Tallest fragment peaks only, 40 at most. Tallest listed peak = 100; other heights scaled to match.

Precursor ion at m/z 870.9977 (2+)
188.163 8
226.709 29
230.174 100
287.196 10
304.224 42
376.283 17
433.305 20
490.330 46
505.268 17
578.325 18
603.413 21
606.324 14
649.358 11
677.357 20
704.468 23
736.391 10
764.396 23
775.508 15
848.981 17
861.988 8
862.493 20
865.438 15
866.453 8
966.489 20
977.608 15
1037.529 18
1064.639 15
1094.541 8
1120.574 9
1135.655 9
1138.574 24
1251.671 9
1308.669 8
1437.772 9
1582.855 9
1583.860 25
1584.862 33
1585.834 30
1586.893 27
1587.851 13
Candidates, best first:
1) (tmt)-GW(diox)TASTTATIGGK(tmt) (fairly confident, 90%)
Calculated monoisotopic mass: 1739.9460 Da | Matched intensity: 70% | Backbone bonds with an ion: 12 of 12 | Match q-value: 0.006 | Neutral mass: 1739.981 Da | Order not fixed by the main ion series: none
Fragment assignments:
* 230.174 = intact tag
* 287.196 = b1
* 376.283 = y1
* 433.305 = y2
* 490.330 = y3
* 505.268 = b2
* 578.325 = a3
* 603.413 = y4
* 606.324 = b3
* 649.358 = a4
* 677.357 = b4
* 704.468 = y5
* 736.391 = a5
* 764.396 = b5
* 775.508 = y6
* 861.988 = prec-H2O 2+
* 862.493 = prec-NH3 2+
* 865.438 = b6
* 866.453 = b6 M+1
* 966.489 = b7
* 977.608 = y8
* 1037.529 = b8
* 1064.639 = y9
* 1120.574 = b9-H2O
* 1135.655 = y10
* 1138.574 = b9
* 1251.671 = b10
* 1308.669 = b11
* 1437.772 = y12-NH3

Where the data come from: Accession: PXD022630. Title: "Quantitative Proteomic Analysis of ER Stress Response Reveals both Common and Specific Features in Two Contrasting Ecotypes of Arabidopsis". Origin (species): Arabidopsis thaliana. Sample conditions: material: whole seedlings. Proteins were proteolysed with trypsin. Spectra from Q Exactive, fragmentation method HCD.